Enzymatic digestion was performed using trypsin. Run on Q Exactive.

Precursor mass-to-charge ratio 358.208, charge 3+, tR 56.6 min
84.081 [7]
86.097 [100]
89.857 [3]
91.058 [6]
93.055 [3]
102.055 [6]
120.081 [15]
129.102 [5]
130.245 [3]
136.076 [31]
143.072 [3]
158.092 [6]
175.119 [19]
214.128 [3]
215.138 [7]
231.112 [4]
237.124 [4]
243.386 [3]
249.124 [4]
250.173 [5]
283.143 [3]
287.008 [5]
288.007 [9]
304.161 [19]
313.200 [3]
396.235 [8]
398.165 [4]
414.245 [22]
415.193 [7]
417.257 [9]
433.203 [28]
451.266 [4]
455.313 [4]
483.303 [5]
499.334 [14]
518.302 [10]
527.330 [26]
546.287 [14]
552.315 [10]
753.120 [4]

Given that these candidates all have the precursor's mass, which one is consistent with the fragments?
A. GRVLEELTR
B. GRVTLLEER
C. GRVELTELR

Candidate B: GRVTLLEER. Matches among the b and y ions: 4 for A, 8 for B and 4 for C.

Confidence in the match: confident, 99%
Annotated peaks: 175.119 [y1 +R], 304.161 [y2 +E], 433.203 [y3 +E], 546.287 [y4 +L], 214.128 [b2 +GR], 313.200 [b3 +V], 414.245 [b4 +T], 527.330 [b5 +L], 158.092 [y1-NH3], 415.193 [y3-H2O], 396.235 [b4-H2O], 499.334 [a5], 215.138 [int. TL], 86.097 [imm(L/I)], 102.055 [imm(E)]